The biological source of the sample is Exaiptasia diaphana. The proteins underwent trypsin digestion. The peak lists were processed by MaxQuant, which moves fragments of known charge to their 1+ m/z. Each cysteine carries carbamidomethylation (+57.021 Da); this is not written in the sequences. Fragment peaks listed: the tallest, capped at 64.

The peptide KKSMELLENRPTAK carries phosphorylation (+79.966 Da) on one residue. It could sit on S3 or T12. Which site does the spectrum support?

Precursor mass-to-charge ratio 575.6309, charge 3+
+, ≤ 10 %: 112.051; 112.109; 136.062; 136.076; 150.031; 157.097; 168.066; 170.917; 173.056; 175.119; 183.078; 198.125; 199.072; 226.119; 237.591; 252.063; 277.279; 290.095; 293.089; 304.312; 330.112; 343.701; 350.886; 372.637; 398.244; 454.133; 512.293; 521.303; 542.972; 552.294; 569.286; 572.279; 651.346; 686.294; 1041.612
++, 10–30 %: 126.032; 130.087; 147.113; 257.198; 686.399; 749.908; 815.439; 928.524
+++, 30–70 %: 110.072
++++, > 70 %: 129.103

The site is S3: KKS[+79.9663]MELLENRPTAK. S3 accounts for y6 at 686.399, y7 at 815.439 and y8 at 928.524, which T12 cannot do.

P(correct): 0.99
Annotated peaks: 129.103 (b2^2) | 130.087 (y1-NH3) | 147.113 (y1) | 257.198 (b2) | 343.701 (y6^2) | 398.244 (y4-H2O) | 521.303 (y9^2) | 542.972 (precursor-H3PO4^3) | 651.346 (y11^2) | 686.399 (y6) | 749.908 (y13-H3PO4^2) | 815.439 (y7) | 928.524 (y8) | 1041.612 (y9)